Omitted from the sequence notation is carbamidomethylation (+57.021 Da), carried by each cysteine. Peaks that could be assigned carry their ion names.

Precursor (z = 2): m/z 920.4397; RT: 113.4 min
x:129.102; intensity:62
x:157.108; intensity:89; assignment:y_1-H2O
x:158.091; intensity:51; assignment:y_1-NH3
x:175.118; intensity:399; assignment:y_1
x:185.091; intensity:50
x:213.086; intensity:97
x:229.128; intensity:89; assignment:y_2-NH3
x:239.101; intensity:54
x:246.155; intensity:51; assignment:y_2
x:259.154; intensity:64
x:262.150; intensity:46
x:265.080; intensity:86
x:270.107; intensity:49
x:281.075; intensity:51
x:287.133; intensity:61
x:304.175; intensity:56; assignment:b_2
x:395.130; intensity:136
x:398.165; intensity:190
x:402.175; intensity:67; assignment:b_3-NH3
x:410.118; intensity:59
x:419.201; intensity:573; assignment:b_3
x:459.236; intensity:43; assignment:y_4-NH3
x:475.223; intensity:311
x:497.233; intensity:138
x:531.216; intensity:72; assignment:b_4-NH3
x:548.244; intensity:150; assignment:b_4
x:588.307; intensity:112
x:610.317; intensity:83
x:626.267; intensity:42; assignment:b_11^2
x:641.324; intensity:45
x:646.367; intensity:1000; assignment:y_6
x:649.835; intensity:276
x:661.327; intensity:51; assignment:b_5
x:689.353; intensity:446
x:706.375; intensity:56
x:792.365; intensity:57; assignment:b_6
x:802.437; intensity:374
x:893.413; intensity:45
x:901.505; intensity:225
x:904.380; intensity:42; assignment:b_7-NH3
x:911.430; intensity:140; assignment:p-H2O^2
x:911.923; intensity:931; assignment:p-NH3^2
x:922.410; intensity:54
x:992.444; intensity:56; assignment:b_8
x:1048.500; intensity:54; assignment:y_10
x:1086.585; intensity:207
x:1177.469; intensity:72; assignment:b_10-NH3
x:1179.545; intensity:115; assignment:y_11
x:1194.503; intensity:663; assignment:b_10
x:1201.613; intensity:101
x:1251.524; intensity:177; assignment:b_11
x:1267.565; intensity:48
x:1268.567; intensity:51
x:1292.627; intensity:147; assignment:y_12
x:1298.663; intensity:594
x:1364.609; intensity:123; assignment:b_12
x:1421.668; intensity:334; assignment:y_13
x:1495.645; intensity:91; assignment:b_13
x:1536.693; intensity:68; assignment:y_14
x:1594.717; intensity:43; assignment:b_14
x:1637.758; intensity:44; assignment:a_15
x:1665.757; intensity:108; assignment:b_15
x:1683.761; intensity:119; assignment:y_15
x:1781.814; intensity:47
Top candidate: RFDEIMEASDGIMVAR [99%]
Mods: none | Error: -0.4 ppm | Share of listed intensity explained: 59% | Bonds covered: 13 of 15

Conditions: Organism: Sparus aurata. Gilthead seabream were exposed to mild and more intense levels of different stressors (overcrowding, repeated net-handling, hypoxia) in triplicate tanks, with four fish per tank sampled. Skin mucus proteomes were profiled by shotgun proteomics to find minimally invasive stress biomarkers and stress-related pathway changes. Digestion protease: trypsin. Source instrument: Q Exactive.